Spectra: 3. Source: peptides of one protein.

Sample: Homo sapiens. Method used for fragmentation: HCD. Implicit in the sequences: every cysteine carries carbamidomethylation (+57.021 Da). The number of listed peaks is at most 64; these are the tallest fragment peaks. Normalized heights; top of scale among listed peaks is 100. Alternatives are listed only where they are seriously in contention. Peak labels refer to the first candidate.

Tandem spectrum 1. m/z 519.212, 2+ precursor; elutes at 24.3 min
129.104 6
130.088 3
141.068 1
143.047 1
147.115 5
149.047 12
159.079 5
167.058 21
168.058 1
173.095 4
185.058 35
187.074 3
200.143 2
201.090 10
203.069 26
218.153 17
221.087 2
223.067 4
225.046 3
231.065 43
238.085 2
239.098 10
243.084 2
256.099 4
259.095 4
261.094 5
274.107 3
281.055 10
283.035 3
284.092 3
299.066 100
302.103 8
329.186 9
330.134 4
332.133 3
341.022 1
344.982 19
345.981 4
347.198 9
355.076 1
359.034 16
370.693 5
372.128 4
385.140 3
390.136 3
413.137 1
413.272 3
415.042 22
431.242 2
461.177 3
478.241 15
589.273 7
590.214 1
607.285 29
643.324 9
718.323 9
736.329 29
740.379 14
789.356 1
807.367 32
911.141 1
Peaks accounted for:
mz,ion
231.065,b2
807.367,y7
607.285,y5
736.329,y6
203.069,a2
218.153,y2
478.241,y4
347.198,y3
329.186,y3-H2O
718.323,y6-H2O
302.103,b3
589.273,y5-H2O
129.104,y1-H2O
147.115,y1
372.128,int. EEM-H2O
330.134,int. AEE
284.092,b3-H2O
130.088,y1-NH3
274.107,a3
461.177,int. AEEM
332.133,int. MEA
390.136,int. EEM
200.143,y2-H2O
413.137,b4-H2O
789.356,y7-H2O
Suggested sequence: DDAEEMEAK
Match probability: 0.99

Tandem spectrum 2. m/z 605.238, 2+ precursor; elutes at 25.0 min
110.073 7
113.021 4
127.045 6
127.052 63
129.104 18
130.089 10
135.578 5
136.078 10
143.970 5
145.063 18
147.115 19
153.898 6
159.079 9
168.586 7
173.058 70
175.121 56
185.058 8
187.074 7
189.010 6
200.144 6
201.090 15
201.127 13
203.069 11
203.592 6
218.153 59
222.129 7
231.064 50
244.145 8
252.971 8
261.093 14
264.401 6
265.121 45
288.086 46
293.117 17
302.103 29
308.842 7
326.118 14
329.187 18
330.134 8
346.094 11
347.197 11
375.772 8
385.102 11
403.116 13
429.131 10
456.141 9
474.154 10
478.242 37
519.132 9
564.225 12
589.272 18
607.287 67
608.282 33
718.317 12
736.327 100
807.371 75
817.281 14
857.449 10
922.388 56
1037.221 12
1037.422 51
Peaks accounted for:
mz,ion
736.327,y6
807.371,y7
173.058,b2
607.287,y5
218.153,y2
922.388,y8
1037.422,y9
231.064,int. DD
288.086,b3
478.242,y4
302.103,int. DDA
147.115,y1
129.104,y1-H2O
145.063,a2
589.272,y5-H2O
329.187,y3-H2O
201.090,int. AE
261.093,int. EM
201.127,y2-NH3
403.116,b4
718.317,y6-H2O
347.197,y3
385.102,b4-H2O
346.094,int. DDD
203.069,int. DD-CO
474.154,b5
130.089,y1-NH3
159.079,int. DA-CO
456.141,b5-H2O
330.134,int. AEE
187.074,int. DA
200.144,y2-H2O
Suggested sequence: GDDDAEEMEAK
Match probability: 0.99

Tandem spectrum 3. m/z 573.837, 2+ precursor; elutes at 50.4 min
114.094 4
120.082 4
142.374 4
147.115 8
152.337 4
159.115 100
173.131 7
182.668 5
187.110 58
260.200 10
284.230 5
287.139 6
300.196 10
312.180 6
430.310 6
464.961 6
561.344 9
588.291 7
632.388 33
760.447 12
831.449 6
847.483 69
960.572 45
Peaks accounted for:
mz,ion
159.115,a2
847.483,y8
187.110,b2
960.572,y9
632.388,y6
760.447,y7
260.200,y2
300.196,b3
561.344,y5
147.115,y1
430.310,y4
287.139,int. SQA
Suggested sequence: SVLSQAMAVIK
Match probability: 0.99

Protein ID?
Eukaryotic translation initiation factor 2 subunit 1 (EIF2S1, P05198).

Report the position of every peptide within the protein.
SVLSQAMAVIK (249-259), GDDDAEEMEAK (302-312), DDAEEMEAK (304-312).

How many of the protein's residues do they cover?
covered=22; length=315 residues; coverage=7%